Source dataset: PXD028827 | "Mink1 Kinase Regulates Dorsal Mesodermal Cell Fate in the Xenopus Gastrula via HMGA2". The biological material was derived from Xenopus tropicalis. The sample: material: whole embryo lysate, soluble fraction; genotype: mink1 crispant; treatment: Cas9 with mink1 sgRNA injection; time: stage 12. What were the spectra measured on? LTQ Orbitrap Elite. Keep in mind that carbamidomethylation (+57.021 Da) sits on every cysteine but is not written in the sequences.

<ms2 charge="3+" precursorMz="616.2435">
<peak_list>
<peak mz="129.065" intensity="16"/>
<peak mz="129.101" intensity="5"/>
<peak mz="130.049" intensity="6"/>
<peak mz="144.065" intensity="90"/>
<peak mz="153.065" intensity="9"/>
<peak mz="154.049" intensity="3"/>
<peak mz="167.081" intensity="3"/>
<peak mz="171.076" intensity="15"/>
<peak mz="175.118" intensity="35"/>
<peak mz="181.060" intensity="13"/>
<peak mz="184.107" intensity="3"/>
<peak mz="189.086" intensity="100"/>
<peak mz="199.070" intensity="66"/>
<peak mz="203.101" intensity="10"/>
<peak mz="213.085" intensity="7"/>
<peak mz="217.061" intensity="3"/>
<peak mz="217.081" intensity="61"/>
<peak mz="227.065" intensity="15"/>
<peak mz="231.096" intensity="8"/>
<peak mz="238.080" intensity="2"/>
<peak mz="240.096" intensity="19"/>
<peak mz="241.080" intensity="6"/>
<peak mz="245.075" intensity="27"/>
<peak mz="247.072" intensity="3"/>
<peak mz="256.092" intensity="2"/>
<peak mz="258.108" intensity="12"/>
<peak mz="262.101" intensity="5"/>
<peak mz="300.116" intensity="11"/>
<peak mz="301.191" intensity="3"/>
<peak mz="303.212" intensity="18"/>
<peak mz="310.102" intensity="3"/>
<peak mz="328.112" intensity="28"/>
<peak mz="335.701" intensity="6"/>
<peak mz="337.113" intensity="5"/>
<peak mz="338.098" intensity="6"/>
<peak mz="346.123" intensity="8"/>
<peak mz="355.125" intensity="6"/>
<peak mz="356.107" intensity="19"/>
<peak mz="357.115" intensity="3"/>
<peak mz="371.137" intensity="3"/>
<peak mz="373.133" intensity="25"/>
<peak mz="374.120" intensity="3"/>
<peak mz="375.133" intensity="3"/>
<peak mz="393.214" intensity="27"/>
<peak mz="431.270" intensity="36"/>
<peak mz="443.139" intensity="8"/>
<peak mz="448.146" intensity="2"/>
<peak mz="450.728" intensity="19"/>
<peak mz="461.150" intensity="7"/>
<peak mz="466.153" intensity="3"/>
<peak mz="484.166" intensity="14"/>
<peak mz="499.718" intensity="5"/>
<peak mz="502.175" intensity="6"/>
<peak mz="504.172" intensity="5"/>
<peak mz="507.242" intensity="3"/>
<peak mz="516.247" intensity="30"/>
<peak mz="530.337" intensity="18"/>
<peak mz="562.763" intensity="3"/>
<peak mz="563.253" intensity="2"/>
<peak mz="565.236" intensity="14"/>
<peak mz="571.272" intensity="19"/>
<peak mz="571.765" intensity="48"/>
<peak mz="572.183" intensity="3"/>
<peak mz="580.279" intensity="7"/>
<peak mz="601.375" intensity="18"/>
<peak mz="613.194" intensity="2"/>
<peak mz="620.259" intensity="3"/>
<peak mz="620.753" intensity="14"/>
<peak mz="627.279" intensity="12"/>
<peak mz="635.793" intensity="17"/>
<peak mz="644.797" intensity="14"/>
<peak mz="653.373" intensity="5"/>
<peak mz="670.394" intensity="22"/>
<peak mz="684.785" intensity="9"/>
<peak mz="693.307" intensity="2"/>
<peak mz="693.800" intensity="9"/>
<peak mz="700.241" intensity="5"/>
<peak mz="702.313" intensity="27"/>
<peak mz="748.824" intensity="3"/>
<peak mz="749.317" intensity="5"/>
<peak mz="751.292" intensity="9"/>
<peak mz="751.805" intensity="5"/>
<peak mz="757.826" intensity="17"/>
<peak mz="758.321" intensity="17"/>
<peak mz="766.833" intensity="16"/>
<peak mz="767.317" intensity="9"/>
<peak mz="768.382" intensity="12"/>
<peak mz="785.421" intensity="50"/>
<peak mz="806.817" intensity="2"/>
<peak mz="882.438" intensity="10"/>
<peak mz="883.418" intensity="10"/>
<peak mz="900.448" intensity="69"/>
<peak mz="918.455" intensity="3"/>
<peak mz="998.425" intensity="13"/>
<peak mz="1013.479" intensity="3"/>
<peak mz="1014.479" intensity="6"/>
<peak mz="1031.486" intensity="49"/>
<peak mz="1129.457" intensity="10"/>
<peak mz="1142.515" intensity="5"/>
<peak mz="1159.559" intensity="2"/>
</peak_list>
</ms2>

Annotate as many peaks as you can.
y(1) (175.118), y(2) (303.212), y(3) (431.270), y(4) (530.337), y(5) (601.375), y(5)++ (301.191), y(8) (998.425), y(8)++ (499.718), y(9) (1129.457), y(9)++ (565.236), y(12)++ (751.292), b(2) (217.081), b(3) (346.123), b(4) (461.150), y(6)-H3PO4 (670.394), y(6)-H3PO4++ (335.701), y(7)-H3PO4 (785.421), y(7)-H3PO4++ (393.214), y(8)-H3PO4 (900.448), y(8)-H3PO4++ (450.728), y(9)-H3PO4 (1031.486), y(9)-H3PO4++ (516.247), y(10)-H3PO4++ (580.279), y(10)-H2O++ (620.259), y(10)-NH3++ (620.753), y(11)-H3PO4++ (644.797), y(11)-H2O++ (684.785), y(12)-H3PO4++ (702.313), y(13)-H3PO4++ (766.833), y(13)-H2O++ (806.817), b(2)-H2O (199.070), b(3)-H2O (328.112), b(4)-H2O (443.139), b(5)-H2O (572.183), b(6)-H2O (700.241), a(2) (189.086), TE-CO internal (203.101), TE-H2O internal (213.085), ED-H2O internal (227.065), TE internal (231.096), EQ-H2O internal (240.096), ED internal (245.075), MD internal (247.072), EQ internal (258.108), DEQ-H2O internal (355.125), EDE-H2O internal (356.107), DEQ internal (373.133), EDE internal (374.120), QMD internal (375.133), EDEQ internal (502.175), DEQM internal (504.172), EDE-H2O internal isotope (357.115), y(12)++ isotope (751.805)

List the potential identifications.
DTEDEQMDDS[+79.9663]AVQKR (0.99)

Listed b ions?
b2, b3 and b4.